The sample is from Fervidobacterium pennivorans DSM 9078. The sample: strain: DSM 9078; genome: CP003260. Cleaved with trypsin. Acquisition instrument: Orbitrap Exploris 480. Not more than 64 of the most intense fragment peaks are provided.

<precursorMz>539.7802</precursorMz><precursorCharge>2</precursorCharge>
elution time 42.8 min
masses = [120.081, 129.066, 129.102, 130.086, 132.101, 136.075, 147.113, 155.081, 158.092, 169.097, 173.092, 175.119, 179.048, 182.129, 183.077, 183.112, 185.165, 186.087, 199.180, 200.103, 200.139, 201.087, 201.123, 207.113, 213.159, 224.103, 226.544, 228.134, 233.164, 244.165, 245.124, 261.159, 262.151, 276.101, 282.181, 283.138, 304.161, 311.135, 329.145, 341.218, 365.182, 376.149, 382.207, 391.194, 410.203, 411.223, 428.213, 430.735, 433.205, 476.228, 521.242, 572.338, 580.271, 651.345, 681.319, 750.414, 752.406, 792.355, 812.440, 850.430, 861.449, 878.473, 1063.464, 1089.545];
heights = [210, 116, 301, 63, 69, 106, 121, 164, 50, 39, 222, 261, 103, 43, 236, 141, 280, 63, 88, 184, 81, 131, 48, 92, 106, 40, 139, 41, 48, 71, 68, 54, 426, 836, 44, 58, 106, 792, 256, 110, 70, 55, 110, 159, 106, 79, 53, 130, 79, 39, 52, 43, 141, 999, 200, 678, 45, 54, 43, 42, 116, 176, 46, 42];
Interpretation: EAQVIFESR
Reliability: confident
Modifications: none | Formula: C47H75N13O16 | Calculated monoisotopic mass: 1077.5455 Da | Error: +0.3 ppm | Cleavages seen: 6 of 8 | Specificity: one end was not made by the enzyme | Residues whose order the peaks leave open: E1-A2, I5-F6
Assigned peaks:
* 120.08 = imm(F)
* 158.09 = y1-NH3
* 173.09 = a2
* 175.12 = y1
* 183.08 = b2-H2O
* 185.17 = internal VI-CO
* 200.10 = internal AQ
* 200.14 = internal QV-CO
* 201.09 = b2
* 213.16 = internal VI
* 228.13 = internal QV
* 233.16 = internal IF-CO
* 245.12 = y2-NH3
* 261.16 = internal IF
* 262.15 = y2
* 311.14 = b3-H2O
* 329.15 = b3
* 341.22 = internal QVI
* 391.19 = y3
* 410.20 = b4-H2O
* 428.21 = b4
* 430.74 = y7-H2O^2
* 651.35 = y5
* 750.41 = y6
* 861.45 = y7-NH3
* 878.47 = y7